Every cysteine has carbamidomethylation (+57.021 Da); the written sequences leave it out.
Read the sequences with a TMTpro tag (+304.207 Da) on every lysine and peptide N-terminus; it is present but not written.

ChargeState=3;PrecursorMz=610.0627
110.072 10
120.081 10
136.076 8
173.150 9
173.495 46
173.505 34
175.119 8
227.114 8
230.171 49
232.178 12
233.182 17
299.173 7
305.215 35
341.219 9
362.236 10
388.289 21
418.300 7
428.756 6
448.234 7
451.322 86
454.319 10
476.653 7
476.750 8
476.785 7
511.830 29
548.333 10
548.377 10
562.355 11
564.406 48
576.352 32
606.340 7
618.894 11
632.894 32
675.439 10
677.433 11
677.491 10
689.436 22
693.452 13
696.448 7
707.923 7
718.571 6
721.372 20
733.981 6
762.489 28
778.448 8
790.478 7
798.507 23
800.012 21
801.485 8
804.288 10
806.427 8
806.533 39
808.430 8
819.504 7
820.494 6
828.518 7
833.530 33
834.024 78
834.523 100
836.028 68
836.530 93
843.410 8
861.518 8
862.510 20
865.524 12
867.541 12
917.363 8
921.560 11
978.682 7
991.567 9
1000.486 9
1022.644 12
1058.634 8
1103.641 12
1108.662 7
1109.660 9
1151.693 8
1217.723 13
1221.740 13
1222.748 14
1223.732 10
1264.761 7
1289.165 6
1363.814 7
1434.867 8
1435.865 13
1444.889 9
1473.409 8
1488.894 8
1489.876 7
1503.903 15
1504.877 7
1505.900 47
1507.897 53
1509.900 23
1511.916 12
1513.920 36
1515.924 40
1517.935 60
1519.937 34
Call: GLKDELLK
Confidence: 99%
Could also be: none close
Formula: C65[13C]21H149N13[15N]6O22; Monoisotopic mass: 1827.1651 Da; Bonds covered: 7 of 7; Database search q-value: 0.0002; Stretches of unproven order: none
Interpreted peaks: y1 +K = 451.322, y2 +L = 564.406, y3 +L = 677.491, y4 +E = 806.533, y5 +D = 921.560, y6++ +K = 677.433, y7++ +L = 733.981, b1 +G = 362.236, b3++ +LK = 454.319, b4 +D = 1022.644, b4++ = 511.830, b5 +E = 1151.693, b5++ = 576.352, b6++ +L = 632.894, b7++ +L = 689.436, cleaved tag = 305.215

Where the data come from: Organism of origin: Mus musculus. Cleaved with trypsin. Spectra were acquired by HCD fragmentation; the instrument was Orbitrap Fusion.